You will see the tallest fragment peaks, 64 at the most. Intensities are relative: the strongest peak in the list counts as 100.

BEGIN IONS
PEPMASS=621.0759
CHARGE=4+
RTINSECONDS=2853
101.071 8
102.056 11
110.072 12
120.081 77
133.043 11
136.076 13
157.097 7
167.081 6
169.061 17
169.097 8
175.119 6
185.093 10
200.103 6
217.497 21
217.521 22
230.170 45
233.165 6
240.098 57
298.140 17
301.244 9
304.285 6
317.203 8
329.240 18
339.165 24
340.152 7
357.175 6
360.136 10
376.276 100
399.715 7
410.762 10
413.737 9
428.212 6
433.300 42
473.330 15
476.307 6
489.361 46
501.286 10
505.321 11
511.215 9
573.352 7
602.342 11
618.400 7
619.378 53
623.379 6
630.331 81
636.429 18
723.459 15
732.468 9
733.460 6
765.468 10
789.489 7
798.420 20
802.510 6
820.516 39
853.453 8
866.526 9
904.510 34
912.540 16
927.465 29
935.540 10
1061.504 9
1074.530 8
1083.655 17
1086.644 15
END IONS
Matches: {"[+229.1629]-SPSEPAEFC[+57.0215]AQLDPSFIK[+229.1629]": "very strong"}
PTMs: a TMT 6/10/11-plex tag on the N-terminus, carbamidomethylation on C9 and a TMT 6/10/11-plex tag on K18
Explained intensity: 54%
Source protein: 3-mercaptopyruvate sulfurtransferase (Mpst, P97532)
Stretches of unproven order: P2-S3, P5-A6, C9-L12
What each peak is:
  101.071 imm. Q
  102.056 imm. E
  120.081 imm. F
  133.043 imm. C(cam)
  157.097 PS-CO internal
  167.081 PS-H2O internal
  169.097 PA internal
  185.093 PS internal
  200.103 AQ internal
  230.170 whole tag
  298.140 EPA internal
  317.203 b1
  357.175 QLD internal
  360.136 C[+57.0215]AQ internal
  376.276 y1
  410.762 y5²⁺
  428.212 AQLD internal
  489.361 y2
  501.286 b3
  630.331 b4
  636.429 y3
  723.459 y4
  798.420 b6
  802.510 y5-H2O
  820.516 y5
  927.465 b7
  935.540 y6
  1074.530 b8

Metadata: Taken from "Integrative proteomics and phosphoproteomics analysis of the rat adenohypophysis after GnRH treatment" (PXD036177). Sample from Rattus norvegicus. The sample: material: adenohypophysis; multiplexed conditions: negative control and GnRH (gonadorelin) treated. The digest was prepared with trypsin. Instrument: Q Exactive HF, HCD.